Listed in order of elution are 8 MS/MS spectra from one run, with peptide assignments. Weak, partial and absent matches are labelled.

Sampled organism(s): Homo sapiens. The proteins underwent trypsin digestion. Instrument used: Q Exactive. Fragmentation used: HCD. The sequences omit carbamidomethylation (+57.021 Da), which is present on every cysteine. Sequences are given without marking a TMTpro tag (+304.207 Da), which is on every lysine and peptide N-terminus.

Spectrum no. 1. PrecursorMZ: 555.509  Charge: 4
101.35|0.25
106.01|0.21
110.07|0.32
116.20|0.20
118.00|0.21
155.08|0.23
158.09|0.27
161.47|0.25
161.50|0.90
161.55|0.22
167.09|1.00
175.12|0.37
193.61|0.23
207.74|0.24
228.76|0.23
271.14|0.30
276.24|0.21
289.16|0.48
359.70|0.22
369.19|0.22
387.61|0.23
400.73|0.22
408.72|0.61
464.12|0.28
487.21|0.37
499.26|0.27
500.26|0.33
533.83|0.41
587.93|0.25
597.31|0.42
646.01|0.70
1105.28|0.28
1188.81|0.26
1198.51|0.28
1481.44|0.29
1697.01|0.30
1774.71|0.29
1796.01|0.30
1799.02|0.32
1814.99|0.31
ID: none found

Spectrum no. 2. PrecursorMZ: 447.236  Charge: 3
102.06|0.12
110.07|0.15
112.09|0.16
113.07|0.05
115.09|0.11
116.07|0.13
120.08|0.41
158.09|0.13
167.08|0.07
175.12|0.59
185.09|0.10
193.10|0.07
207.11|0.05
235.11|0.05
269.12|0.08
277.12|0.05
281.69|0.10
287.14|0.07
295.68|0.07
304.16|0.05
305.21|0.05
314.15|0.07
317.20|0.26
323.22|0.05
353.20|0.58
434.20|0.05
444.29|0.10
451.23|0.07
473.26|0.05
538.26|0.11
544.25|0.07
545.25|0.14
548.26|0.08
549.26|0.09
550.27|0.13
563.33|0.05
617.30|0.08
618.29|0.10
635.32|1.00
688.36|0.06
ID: REDPSFER (prob. 99%)
Interpreted peaks:
635.32 → y5
175.12 → y1
353.20 → b3²⁺
120.08 → imm(F)
112.09 → imm(R-NH3)
158.09 → y1-NH3
102.06 → imm(E)
538.26 → y4
185.09 → int PS
618.29 → y5-NH3
617.30 → y5-H2O
167.08 → int PS-H2O
295.68 → b2²⁺
287.14 → y2-NH3
451.23 → y3
688.36 → b3-NH3
235.11 → int SF
434.20 → y3-NH3
207.11 → int SF-CO
277.12 → int FE
304.16 → y2
305.21 → whole tag

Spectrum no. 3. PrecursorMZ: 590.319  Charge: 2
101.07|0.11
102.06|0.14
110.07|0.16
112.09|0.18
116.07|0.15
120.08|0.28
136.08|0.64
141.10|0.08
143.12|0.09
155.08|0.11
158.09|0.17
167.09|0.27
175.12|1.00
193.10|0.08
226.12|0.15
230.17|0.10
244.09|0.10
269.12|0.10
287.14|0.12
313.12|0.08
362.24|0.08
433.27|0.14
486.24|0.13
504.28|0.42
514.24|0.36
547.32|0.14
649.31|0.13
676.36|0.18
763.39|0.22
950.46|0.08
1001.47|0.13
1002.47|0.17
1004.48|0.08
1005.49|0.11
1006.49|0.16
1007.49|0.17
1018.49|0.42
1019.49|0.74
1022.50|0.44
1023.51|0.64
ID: GANESLER (prob. 99%)
Interpreted peaks:
175.12 → y1
504.28 → y4
763.39 → b5
676.36 → b4
112.09 → imm(R-NH3)
158.09 → y1-NH3
102.06 → imm(E)
433.27 → b2
547.32 → b3
287.14 → y2-NH3
362.24 → b1

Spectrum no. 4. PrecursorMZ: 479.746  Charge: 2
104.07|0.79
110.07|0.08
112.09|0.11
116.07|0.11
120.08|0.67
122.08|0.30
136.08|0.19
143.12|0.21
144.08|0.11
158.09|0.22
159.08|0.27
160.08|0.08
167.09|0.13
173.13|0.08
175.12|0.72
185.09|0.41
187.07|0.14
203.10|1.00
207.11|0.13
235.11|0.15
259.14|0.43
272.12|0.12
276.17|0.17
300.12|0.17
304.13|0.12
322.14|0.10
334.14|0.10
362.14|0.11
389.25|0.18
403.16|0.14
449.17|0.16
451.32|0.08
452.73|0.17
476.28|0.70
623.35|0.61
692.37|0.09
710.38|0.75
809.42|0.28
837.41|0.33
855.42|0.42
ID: no confident match

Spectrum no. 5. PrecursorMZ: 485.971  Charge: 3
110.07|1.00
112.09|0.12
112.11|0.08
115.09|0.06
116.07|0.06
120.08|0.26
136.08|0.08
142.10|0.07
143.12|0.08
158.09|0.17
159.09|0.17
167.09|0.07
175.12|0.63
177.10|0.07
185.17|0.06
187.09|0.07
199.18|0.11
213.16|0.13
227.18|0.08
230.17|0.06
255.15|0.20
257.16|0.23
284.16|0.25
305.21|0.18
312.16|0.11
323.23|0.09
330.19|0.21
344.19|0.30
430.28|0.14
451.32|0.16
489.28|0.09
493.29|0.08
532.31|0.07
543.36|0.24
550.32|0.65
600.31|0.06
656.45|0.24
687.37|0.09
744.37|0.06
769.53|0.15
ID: TSGHLLLGVVR (prob. 99%)
Interpreted peaks:
110.07 → imm(H)
550.32 → b3
175.12 → y1
344.19 → b4²⁺
543.36 → y5
656.45 → y6
257.16 → y2-NH3
305.21 → whole tag
158.09 → y1-NH3
769.53 → y7
430.28 → y4
112.09 → imm(R-NH3)
199.18 → int LL-CO
687.37 → b4
493.29 → b2
227.18 → int LL
532.31 → b3-H2O

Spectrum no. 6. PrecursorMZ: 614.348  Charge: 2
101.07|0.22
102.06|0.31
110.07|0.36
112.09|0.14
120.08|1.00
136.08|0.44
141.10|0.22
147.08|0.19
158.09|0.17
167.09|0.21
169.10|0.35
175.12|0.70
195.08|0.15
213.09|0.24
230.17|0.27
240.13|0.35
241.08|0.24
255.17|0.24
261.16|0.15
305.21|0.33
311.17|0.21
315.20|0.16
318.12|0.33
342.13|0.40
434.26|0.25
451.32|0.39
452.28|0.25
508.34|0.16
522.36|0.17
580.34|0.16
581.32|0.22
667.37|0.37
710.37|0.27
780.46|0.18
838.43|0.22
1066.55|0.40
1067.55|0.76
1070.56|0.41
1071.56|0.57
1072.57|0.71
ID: FQSIICR (prob. 99%)
Interpreted peaks:
120.08 → imm(F)
175.12 → y1
667.37 → b3
318.12 → y2-NH3
305.21 → whole tag
452.28 → b1
101.07 → imm(Q)
780.46 → b4
158.09 → y1-NH3
580.34 → b2
112.09 → imm(R-NH3)

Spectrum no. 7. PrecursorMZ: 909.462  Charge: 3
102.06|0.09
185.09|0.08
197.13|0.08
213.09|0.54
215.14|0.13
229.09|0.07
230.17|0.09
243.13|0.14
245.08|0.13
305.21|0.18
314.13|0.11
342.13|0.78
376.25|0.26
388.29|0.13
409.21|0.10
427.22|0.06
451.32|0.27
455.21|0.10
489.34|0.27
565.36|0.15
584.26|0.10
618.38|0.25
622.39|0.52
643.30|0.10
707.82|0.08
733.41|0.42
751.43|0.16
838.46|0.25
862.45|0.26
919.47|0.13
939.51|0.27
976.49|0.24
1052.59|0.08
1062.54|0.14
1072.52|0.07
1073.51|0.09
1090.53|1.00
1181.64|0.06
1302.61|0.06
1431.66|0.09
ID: no peptide assigned

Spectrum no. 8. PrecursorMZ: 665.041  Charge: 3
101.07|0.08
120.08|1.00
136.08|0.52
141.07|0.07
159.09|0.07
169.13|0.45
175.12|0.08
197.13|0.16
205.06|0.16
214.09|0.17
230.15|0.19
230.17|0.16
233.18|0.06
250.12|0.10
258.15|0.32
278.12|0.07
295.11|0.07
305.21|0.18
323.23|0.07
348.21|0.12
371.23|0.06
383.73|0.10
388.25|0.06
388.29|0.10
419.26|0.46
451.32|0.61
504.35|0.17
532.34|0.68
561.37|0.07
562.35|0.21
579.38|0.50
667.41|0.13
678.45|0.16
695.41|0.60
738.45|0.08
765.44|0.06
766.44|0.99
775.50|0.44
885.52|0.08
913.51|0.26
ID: NIYAFM[Oxidation]GTPVQK (prob. 99%)
Interpreted peaks:
120.08 → imm(F)
766.44 → b4
532.34 → b2
451.32 → y1
695.41 → b3
136.08 → imm(Y)
579.38 → y2
419.26 → b1
169.13 → int PV-CO
775.50 → y4
913.51 → b5
562.35 → y2-NH3
305.21 → whole tag
504.35 → a2
678.45 → y3
205.06 → int M[Oxidation]G
197.13 → int PV
667.41 → a3
885.52 → a5
738.45 → a4
101.07 → imm(Q)
295.11 → int FM[Oxidation]
561.37 → y2-H2O
388.25 → y4²⁺